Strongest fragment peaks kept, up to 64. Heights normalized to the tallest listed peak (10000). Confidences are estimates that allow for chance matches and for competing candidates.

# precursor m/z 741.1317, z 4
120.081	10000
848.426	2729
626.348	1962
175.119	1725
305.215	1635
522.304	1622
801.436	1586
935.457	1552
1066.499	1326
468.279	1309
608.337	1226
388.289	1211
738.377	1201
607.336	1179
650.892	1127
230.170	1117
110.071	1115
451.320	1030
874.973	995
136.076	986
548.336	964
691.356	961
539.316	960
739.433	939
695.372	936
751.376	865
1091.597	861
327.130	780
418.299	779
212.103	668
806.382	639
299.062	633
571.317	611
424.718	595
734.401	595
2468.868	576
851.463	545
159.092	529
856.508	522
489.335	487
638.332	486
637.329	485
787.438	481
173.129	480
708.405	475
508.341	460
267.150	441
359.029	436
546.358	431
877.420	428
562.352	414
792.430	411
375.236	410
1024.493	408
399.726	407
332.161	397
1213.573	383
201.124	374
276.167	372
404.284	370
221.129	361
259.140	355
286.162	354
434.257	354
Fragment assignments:
- 175.119: y1
- 276.167: y2
- 375.236: y3
- 522.304: y4
- 637.329: y5
- 751.376: y6
- 848.426: y7
- 424.718: y7^2+
- 935.457: y8
- 1066.499: y9
- 1213.573: y10
- 468.279: b1
- 539.316: b2
- 626.348: b3
- 739.433: b4
- 650.892: b6^2+
- 708.405: b7^2+
- 801.436: b9^2+
- 874.973: b10^2+
- 259.140: y2-17
- 608.337: b3-18
- 792.430: b9-18^2+
- 173.129: int SI-28
- 201.124: int SI
- 212.103: int PN
- 327.130: int PND
- 548.336: int K(tmtpro)N(deam)
- 562.352: int EK(tmtpro)
- 734.401: int EK(tmtpro)N(deam)G
- 120.081: F immonium
- 136.076: Y immonium
- 305.215: cleaved tag
Leading candidate: (tmtpro)-YASIEK(tmtpro)N(deam)GEFFMSPNDFVTR 98%
Formula: C122[13C]14H203N27[15N]4O40S; Theoretical neutral mass: 2960.4875 Da; Error: +3.4 ppm; Backbone bonds with an ion: 17 of 19; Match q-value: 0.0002; Source protein: Electrogenic aspartate/glutamate antiporter SLC25A13, mitochondrial (SLC25A13, Q9UJS0); Position in protein: 24-43; Organism: Homo sapiens; Measured neutral mass: 2960.498 Da; Stretches of unproven order: E5-K6, G8-E9

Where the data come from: This one is from Homo sapiens. Sample conditions: strain: LNCaP; material: nuclear lysate. Digestion: trypsin. Spectra were acquired by HCD fragmentation; the instrument was Orbitrap Exploris 480.